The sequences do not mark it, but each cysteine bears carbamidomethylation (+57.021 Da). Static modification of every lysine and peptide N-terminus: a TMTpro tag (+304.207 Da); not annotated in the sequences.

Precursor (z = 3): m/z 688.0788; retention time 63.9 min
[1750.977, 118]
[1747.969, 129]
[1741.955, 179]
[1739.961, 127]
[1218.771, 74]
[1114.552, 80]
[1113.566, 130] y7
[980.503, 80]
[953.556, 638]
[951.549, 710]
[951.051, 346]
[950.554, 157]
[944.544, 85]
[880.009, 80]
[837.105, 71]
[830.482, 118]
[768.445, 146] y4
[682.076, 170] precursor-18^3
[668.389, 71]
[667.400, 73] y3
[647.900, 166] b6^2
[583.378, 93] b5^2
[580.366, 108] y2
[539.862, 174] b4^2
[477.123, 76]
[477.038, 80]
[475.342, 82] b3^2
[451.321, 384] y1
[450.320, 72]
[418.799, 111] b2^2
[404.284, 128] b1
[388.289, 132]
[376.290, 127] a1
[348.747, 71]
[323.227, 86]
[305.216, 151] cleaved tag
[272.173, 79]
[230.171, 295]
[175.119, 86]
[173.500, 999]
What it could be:
* VKIESETSEK (almost certain, 99%)
PTMs: only the fixed ones | Chemical formula: C72[13C]21H159N15[15N]6O29 | Error: +0.3 ppm | Bonds covered: 9 of 9 | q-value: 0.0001 | Source protein: Protein AF-9 (Mllt3, A2AM29) | Precursor neutral mass: 2061.215 Da | Order not shown by the fragments: none

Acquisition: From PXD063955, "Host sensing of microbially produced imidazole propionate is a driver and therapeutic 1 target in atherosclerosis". Source organism: Mus musculus. The protease used was trypsin. Fragment spectra were generated by HCD and measured on Orbitrap Fusion.